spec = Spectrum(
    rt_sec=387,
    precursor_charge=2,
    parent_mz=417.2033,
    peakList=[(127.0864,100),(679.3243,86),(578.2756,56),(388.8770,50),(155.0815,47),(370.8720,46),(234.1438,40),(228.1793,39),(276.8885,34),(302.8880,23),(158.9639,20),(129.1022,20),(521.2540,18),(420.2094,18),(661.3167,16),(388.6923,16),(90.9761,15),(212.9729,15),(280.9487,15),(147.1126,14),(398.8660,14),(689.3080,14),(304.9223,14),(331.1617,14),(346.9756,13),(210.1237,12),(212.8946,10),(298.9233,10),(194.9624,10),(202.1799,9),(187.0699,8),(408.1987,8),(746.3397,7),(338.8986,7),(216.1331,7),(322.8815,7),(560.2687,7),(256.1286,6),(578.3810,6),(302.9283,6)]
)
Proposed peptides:
#1 GPTGTGESK | confident
Modified residues: none | Monoisotopic mass: 832.3927 Da | Explained intensity: 55% | Cleavages seen: 7 of 8 | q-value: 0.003 | From protein: Transthyretin (TTR, P02766) | Residues: 21-29 | Observed mass: 832.392 Da | Residues whose order the peaks leave open: G6-E7
Explained peaks: y1 (147.1126), y2 (234.1438), y4 (420.2094), y5 (521.2540), y6 (578.2756), y7 (679.3243), y8 2+ (388.6923), b2 (155.0815), b3 (256.1286), y1-H2O (129.1022), y2-H2O (216.1331), y6-H2O (560.2687), y7-H2O (661.3167), y7-H2O 2+ (331.1617), a2 (127.0864), parent-H2O 2+ (408.1987), internal GE (187.0699)

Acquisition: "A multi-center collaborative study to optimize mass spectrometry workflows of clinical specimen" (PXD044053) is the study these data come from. The sample was obtained from Homo sapiens. Protease used: trypsin. How were the ions fragmented? By HCD.